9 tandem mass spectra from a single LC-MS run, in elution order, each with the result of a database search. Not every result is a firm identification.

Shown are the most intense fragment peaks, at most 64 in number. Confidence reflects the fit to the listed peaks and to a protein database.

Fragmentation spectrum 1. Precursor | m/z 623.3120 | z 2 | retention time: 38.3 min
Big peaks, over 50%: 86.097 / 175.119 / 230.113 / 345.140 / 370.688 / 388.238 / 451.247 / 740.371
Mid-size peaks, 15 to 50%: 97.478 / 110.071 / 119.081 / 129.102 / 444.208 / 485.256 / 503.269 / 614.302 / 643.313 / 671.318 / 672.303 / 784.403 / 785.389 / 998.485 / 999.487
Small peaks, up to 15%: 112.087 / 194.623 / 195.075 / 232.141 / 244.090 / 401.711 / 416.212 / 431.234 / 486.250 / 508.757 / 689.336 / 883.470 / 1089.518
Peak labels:
y1 +R	175.119
y3 +GR	388.238
y4 +N(deam)	503.269
y6 +GE	689.336
y7++ +L	401.711
y8++ +V	451.247
y9++ +D	508.757
b2 +TQ	230.113
b3 +D	345.140
b4 +V	444.208
b6 +LG	614.302
y4-H2O	485.256
y4-NH3	486.250
y6-H2O	671.318
y6-NH3	672.303
y7-H2O	784.403
y7-NH3	785.389
y8-H2O	883.470
y9-H2O	998.485
y9-NH3	999.487
a4	416.212
int QD	244.090
immonium L/I	86.097
immonium R-NH3	112.087
Leading candidate: TQDVLGEN(deam)GRR
Confidence: 98%
Modifications: deamidation on N8 | Error: -1.2 ppm | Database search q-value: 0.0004

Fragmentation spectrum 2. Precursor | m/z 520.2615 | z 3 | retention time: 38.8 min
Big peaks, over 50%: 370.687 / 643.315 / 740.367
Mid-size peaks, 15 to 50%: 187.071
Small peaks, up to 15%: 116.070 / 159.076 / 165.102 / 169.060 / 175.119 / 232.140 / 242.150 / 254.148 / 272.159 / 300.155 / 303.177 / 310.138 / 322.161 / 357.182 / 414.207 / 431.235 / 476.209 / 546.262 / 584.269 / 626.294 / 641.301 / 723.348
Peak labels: -
Leading candidate: unassigned

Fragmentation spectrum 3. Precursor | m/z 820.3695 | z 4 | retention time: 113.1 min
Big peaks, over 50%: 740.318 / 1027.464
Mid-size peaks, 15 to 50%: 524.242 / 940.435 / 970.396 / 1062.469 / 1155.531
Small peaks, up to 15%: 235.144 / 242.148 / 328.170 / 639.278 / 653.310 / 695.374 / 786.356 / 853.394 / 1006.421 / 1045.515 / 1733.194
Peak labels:
y4	524.242
y5 +D	639.278
y6 +T	740.318
y7 +I	853.394
y8 +S	940.435
y9 +S	1027.464
y10 +Q	1155.531
b7	786.356
b18++	970.396
b20++ +AL	1062.469
int LQ	242.148
Leading candidate: ANEDDLKPPSQHEAC(mmts)GNSALQSSITDFSDR
Confidence: 90%
Modifications: methylthio (MMTS) blocking on C15 | Error: +7.2 ppm | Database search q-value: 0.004

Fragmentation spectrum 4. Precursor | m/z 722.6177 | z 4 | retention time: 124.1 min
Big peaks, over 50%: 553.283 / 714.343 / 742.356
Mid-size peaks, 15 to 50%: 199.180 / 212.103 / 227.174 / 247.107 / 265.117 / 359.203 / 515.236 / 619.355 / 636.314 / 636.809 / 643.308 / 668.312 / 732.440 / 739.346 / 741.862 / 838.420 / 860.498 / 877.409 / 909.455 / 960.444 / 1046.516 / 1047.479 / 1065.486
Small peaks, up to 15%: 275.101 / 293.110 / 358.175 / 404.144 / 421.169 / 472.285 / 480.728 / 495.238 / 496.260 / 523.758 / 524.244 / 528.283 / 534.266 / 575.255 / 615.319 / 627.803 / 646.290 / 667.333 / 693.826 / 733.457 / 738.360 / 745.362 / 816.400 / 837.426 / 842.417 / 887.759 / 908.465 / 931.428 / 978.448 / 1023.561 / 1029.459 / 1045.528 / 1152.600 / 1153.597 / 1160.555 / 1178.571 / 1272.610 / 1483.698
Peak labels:
y4	496.260
y5 +G	553.283
y6 +N(deam)	668.312
y7 +A	739.346
y8 +V	838.420
y9 +A	909.455
y10 +H	1046.516
y10++	523.758
y12 +PE	1272.610
y12++	636.809
y13++ +N	693.826
y14 +P	1483.698
y14++	742.356
y14+++	495.238
y16++ +SI	842.417
y25+++	887.759
b2 +II	227.174
y12-H2O++	627.803
a2	199.180
int PPY	358.175
int PPYGI	528.283
int PEHAV	534.266
int PNPEH	575.255
int PPYGID	643.308
int PNPEHA	646.290
Leading candidate: IIPPYGIDAYTSIPNPEHAVAN(deam)GPSHR
Confidence: 90%
Modifications: deamidation on N22 | Error: +4.0 ppm

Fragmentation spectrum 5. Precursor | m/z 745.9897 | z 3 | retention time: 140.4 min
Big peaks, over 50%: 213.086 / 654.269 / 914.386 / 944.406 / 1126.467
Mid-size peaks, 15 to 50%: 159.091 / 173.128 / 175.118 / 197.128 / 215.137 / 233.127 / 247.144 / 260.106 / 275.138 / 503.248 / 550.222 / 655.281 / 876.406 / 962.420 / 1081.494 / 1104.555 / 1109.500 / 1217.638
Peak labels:
y5	654.269
y7 +PY	914.386
y9 +PD	1126.467
y16+++	655.281
b4	550.222
b8	962.420
b9 +F	1109.500
b8-H2O	944.406
a9	1081.494
int PV	197.128
int PD	213.086
Leading candidate: DRDYPVESFPDPYPC(mmts)FNK with an M+1 precursor
Confidence: 90%
Modifications: methylthio (MMTS) blocking on C15 | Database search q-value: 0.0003

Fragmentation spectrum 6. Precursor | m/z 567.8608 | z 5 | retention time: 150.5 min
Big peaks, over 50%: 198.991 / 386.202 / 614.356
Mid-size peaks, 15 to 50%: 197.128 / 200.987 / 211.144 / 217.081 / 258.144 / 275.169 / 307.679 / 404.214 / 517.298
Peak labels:
y2 +QK	275.169
y3 +E	404.214
y4 +I	517.298
y5 +P	614.356
y5++	307.679
b2 +SE	217.081
y2-NH3	258.144
y3-H2O	386.202
int PI	211.144
Leading candidate: SEIHFFDGLGFHHPDFTSC(mmts)PIEQK with an M+1 precursor
Confidence: 60%
Close rivals: something unlisted 40%

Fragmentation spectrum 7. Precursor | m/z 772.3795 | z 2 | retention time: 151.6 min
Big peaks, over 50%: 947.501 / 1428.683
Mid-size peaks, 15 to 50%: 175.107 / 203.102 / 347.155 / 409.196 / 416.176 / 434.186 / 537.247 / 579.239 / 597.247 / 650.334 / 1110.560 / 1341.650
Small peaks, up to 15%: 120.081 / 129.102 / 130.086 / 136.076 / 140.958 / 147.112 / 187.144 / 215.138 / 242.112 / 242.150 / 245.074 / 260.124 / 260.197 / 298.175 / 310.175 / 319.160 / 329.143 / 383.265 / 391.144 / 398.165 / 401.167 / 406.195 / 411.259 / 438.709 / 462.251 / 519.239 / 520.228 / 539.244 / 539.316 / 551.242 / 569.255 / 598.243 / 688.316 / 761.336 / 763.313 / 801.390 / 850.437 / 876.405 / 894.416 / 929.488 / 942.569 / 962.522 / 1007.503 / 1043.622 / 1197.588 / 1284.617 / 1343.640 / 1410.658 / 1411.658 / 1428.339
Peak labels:
y1 +K	147.112
y2 +I	260.197
y10	1197.588
y11 +S	1284.617
y12 +G	1341.650
b2 +TT	203.102
b3 +G	260.124
b4 +S	347.155
y1-H2O	129.102
y1-NH3	130.086
b3-H2O	242.112
b4-H2O	329.143
a2	175.107
a4	319.160
Leading candidate: TTGSMSN(deam)KSNM(ox)KIK
Confidence: 35%
Close rivals: TTGSMSNKSN(deam)M(ox)KIK 20%; something unlisted 45%

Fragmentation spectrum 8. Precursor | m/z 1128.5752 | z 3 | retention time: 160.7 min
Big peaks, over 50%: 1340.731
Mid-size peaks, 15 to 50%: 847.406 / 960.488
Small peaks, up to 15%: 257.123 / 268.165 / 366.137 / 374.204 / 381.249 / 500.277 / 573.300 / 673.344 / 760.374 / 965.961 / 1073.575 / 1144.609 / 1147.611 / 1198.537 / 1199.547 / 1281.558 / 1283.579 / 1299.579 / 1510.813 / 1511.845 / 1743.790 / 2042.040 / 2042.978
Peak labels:
y6	673.344
y7 +S	760.374
y8 +S	847.406
y9 +I	960.488
y10 +I	1073.575
y11 +A	1144.609
y13 +PV	1340.731
b11	1299.579
b11-H2O	1281.558
int AQG	257.123
int GIP	268.165
int PYL	374.204
int IPVA	381.249
int PYLAQ	573.300
Leading candidate: VDNVHQFGDWTPYLAQGIPVAIISSPGVMNR with an M+2 precursor
Confidence: 90%
Modifications: none | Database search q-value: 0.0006

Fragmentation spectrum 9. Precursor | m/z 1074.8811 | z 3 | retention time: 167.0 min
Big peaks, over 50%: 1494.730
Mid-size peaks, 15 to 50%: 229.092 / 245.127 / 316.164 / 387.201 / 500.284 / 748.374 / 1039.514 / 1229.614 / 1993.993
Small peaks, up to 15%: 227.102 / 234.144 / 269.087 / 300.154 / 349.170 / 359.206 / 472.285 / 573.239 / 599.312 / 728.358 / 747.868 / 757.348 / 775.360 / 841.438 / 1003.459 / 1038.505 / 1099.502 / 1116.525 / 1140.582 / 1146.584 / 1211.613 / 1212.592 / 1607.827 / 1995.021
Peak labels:
y2 +SK	234.144
y3 +D	349.170
y5 +HI	599.312
y6 +E	728.358
y7 +L	841.438
y10 +GIE	1140.582
y13 +PEQ	1494.730
y13++	747.868
y14 +I	1607.827
y18	1993.993
b3 +NGG	229.092
b10	1003.459
b11 +I	1116.525
b12 +I	1229.614
b11-NH3	1099.502
b12-H2O	1211.613
b12-NH3	1212.592
int PE	227.102
int PF	245.127
int LDA	300.154
int PFA	316.164
int PFAA	387.201
int PFAAI	500.284
y13++ iso1	748.374
Leading candidate: NGGLGW(kyn)DLDAIIPFAAIPEQGIELEHIDSK
Confidence: 35%
Close rivals: something unlisted 65%

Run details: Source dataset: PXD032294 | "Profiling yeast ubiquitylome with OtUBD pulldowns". organism=Saccharomyces cerevisiae. The digest was prepared with trypsin. The instrument was Q Exactive.